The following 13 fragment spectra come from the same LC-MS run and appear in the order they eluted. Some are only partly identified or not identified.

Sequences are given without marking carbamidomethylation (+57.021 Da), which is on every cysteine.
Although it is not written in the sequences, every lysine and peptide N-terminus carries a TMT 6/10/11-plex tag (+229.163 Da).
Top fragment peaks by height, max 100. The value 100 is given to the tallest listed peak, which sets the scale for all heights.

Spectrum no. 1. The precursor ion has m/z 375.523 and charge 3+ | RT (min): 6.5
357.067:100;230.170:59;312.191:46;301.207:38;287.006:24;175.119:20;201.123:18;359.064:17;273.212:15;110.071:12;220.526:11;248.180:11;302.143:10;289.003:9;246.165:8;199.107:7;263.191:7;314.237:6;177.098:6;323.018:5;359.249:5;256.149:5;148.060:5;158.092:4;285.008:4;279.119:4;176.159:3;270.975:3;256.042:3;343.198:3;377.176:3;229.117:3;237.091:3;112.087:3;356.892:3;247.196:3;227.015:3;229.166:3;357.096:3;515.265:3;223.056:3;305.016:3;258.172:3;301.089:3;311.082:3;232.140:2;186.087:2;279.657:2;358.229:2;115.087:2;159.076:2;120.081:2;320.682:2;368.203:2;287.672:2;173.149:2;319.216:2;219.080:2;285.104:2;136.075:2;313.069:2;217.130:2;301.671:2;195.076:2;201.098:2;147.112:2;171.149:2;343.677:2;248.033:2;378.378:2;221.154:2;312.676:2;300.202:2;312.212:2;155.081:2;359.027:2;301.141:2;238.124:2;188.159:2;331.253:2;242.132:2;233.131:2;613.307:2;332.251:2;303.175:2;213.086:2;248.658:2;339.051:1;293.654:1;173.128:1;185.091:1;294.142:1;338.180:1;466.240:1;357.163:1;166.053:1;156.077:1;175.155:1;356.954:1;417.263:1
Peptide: unassigned

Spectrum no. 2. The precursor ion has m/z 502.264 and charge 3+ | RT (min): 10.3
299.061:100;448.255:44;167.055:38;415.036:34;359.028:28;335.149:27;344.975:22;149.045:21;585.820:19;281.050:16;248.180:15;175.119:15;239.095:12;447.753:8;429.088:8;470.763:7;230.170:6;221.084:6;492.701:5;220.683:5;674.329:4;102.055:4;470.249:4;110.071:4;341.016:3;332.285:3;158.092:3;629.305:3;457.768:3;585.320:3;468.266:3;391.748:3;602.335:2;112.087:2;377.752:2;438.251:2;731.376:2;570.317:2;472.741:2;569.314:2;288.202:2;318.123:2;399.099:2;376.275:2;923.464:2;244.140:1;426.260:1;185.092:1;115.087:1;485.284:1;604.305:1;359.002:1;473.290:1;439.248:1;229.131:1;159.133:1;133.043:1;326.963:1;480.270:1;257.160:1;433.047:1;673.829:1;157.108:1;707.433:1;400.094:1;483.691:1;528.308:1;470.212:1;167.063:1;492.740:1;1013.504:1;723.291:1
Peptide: unknown

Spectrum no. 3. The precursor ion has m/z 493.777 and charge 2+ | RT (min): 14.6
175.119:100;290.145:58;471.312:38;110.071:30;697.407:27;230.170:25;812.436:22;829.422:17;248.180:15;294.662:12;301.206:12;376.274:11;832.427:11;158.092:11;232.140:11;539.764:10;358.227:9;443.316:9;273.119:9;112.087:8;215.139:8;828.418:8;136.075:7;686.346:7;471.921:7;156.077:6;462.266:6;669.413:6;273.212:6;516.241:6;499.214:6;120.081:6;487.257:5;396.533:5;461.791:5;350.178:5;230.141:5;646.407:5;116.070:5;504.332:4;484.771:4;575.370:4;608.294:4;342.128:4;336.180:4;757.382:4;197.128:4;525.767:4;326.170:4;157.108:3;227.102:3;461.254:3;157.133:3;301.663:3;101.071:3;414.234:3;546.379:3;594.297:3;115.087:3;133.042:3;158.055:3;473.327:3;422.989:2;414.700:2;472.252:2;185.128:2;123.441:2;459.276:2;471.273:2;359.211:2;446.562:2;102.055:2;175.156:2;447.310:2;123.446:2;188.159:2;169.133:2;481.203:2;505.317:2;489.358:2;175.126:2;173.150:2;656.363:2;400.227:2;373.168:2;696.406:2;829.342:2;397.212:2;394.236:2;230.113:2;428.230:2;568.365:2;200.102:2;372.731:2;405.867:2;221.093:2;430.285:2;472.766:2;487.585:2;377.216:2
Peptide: AGLPEDR
Confidence: fair, 75%
Other contenders: something unlisted - speculative, 25%
What each peak is: {"175.119": "y(1)", "290.145": "y(2)", "471.312": "b(3)", "697.407": "b(5)", "230.170": "tag ion", "812.436": "b(6)", "301.206": "b(1)", "158.092": "y(1)-17", "358.227": "b(2)", "443.316": "a(3)", "273.119": "y(2)-17", "112.087": "Imm-R-17", "686.346": "y(6)", "669.413": "a(5)", "273.212": "a(1)", "516.241": "y(4)", "499.214": "y(4)-17", "484.771": "p-18(2+)", "342.128": "int. PED", "157.108": "y(1)-18", "227.102": "int. PE", "102.055": "Imm-E", "568.365": "b(4)"}

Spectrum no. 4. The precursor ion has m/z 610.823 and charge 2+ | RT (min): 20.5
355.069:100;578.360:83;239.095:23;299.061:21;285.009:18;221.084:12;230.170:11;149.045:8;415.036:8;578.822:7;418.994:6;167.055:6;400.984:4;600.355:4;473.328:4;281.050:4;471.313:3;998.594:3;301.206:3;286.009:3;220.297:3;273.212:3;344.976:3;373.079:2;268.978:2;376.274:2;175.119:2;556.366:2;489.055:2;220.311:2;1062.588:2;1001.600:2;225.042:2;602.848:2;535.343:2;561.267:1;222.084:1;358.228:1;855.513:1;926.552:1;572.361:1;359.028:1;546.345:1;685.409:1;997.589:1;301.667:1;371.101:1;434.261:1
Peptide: unassigned

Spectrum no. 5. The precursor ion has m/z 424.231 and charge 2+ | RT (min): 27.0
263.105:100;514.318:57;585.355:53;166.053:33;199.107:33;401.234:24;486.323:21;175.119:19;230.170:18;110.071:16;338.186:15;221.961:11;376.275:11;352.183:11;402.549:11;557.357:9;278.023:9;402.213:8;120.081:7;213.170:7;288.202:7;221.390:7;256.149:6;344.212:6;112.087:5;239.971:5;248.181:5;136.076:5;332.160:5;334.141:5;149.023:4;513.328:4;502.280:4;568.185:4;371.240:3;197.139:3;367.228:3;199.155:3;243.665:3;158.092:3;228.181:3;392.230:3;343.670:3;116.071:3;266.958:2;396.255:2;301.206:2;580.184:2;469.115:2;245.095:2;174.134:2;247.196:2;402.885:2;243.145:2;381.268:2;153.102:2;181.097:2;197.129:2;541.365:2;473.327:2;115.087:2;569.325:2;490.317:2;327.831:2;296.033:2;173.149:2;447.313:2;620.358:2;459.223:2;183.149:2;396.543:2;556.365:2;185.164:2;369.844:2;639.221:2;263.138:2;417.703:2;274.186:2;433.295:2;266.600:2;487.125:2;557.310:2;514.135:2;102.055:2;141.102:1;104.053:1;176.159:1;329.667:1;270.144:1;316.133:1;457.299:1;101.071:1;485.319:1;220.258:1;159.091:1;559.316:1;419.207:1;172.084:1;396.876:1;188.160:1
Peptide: none found

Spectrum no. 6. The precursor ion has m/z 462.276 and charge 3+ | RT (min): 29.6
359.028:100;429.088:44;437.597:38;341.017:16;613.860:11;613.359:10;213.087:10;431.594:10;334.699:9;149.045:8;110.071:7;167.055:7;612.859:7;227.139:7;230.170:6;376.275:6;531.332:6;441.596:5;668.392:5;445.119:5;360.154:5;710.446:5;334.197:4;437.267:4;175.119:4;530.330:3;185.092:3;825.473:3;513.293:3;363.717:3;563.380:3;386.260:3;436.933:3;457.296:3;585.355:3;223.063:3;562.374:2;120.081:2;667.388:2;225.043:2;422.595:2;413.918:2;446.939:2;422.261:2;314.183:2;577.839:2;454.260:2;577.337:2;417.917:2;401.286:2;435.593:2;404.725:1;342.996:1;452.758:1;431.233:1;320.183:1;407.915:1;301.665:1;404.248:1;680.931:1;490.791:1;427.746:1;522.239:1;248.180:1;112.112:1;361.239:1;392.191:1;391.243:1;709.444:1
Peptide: not identified

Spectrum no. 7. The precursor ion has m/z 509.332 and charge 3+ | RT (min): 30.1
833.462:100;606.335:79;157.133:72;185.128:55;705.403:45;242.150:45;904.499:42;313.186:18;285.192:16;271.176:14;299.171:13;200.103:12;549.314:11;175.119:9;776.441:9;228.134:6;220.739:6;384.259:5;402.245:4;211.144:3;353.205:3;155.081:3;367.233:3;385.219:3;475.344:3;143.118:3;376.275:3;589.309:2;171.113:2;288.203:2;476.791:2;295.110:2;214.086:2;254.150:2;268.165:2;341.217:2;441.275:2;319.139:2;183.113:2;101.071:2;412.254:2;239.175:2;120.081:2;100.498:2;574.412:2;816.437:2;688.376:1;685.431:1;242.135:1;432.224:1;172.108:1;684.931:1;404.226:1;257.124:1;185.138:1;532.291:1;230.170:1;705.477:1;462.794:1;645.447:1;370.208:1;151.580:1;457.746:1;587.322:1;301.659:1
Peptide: RELGPVAVVK
Confidence: tentative, 45%
Other contenders: something unlisted - tentative, 55%
What each peak is: {"475.344": "y(2)", "376.275": "y(1)", "476.791": "b(7)(2+)", "441.275": "b(6)(2+)", "574.412": "y(3)", "230.170": "tag ion", "645.447": "y(4)"}

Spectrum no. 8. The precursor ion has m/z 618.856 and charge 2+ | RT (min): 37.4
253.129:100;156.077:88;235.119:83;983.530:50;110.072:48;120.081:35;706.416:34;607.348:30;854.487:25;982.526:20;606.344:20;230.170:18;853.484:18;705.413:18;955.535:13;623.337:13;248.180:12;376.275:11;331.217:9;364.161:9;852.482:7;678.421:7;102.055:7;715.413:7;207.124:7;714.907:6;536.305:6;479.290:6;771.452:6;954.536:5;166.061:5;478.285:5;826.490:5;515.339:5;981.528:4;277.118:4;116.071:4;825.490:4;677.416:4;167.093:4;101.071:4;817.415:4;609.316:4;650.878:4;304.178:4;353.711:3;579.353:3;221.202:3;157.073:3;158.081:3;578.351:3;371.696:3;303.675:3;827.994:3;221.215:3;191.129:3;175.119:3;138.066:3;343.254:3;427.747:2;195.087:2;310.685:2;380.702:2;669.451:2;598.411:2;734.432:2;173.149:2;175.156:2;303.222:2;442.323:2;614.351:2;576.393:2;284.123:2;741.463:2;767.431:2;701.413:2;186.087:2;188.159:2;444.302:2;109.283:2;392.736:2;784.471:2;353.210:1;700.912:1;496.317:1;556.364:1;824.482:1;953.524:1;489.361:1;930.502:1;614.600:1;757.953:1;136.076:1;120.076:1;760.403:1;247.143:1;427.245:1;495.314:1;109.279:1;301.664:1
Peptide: unassigned

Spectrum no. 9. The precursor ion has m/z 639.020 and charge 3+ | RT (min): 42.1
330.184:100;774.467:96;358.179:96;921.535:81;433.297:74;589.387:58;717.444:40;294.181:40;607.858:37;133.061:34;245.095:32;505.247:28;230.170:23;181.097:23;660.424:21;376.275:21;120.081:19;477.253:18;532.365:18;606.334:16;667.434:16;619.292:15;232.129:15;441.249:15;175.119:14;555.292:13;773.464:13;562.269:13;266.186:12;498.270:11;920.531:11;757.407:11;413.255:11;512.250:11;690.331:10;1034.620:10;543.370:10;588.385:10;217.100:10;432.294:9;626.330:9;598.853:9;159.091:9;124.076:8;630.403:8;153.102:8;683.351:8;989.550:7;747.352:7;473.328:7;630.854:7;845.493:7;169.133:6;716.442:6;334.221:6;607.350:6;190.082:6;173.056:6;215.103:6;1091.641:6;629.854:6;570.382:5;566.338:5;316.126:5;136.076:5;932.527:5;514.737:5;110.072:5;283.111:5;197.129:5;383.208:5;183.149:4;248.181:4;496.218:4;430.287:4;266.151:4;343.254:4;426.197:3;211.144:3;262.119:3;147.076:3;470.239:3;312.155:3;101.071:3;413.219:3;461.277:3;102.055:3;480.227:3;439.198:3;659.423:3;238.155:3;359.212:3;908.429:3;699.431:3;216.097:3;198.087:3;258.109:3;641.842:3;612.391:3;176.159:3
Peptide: none found

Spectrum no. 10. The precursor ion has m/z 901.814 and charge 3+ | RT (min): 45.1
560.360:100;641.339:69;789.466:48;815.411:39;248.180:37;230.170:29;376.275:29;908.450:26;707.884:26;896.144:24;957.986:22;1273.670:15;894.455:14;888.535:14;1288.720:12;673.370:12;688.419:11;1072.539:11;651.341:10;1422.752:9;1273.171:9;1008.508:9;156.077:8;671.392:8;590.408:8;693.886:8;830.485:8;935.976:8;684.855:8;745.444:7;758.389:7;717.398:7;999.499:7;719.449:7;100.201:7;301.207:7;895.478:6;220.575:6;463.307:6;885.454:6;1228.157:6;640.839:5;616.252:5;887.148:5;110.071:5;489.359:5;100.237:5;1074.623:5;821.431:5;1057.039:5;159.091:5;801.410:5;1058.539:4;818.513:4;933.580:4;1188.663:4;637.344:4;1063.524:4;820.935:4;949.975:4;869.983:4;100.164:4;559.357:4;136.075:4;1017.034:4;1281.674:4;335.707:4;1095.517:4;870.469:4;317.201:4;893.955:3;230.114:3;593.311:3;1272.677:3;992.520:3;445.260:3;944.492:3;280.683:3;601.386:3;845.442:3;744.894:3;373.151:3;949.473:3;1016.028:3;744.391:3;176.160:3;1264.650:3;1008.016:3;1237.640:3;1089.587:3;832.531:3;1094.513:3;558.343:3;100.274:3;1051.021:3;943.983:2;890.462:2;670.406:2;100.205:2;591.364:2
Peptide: no reliable match

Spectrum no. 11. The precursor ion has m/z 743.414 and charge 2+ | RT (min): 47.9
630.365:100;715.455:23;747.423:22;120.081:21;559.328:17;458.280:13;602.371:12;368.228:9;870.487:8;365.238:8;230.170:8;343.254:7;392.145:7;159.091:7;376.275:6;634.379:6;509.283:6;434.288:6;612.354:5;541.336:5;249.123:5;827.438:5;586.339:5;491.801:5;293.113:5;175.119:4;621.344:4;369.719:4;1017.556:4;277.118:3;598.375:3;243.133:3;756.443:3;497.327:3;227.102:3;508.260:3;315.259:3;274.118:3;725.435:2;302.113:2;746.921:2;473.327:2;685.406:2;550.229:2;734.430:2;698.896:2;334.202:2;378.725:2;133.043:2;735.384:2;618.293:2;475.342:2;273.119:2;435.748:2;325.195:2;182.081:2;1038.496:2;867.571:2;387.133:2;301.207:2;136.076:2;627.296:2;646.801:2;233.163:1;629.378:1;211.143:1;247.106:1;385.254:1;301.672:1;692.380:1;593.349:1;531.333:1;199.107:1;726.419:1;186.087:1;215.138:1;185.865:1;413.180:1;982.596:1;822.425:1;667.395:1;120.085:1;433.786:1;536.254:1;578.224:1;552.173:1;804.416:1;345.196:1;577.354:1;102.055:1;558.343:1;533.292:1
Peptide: unknown

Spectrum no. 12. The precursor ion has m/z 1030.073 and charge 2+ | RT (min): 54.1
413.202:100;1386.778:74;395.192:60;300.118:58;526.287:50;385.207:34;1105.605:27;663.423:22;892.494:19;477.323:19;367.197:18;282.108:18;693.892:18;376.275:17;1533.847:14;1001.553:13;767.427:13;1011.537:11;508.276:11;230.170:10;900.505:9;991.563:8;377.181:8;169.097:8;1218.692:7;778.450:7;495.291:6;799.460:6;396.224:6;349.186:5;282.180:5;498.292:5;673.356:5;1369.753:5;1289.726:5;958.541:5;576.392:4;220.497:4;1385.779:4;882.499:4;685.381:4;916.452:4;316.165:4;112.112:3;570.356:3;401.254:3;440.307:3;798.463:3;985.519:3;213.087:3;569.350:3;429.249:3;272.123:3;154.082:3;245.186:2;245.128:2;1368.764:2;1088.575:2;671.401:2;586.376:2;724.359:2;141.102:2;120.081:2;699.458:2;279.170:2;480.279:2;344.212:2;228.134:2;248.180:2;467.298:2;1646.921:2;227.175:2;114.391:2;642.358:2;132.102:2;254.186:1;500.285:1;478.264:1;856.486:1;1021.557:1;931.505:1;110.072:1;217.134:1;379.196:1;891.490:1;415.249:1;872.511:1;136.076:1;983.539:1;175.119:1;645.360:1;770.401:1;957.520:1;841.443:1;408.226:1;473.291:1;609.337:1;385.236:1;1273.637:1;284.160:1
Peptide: no confident match

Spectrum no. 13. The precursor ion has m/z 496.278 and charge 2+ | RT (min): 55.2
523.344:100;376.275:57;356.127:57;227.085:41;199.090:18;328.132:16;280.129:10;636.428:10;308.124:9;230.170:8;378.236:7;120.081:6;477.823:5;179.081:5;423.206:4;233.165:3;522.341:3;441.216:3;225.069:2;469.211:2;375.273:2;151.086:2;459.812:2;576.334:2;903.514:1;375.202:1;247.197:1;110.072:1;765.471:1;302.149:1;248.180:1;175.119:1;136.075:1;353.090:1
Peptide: unidentified

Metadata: The sample is from Oceanidesulfovibrio marinus. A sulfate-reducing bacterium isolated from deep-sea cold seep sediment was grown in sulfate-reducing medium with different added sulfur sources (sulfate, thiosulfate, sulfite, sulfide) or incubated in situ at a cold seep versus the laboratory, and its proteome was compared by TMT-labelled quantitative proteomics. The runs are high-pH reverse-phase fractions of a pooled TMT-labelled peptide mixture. Experimental condition: run type: fraction series; strain: CS1; material: cells. The peptides result from digestion with trypsin. Mass spectrometer: Q Exactive Plus. Fragmentation method: HCD.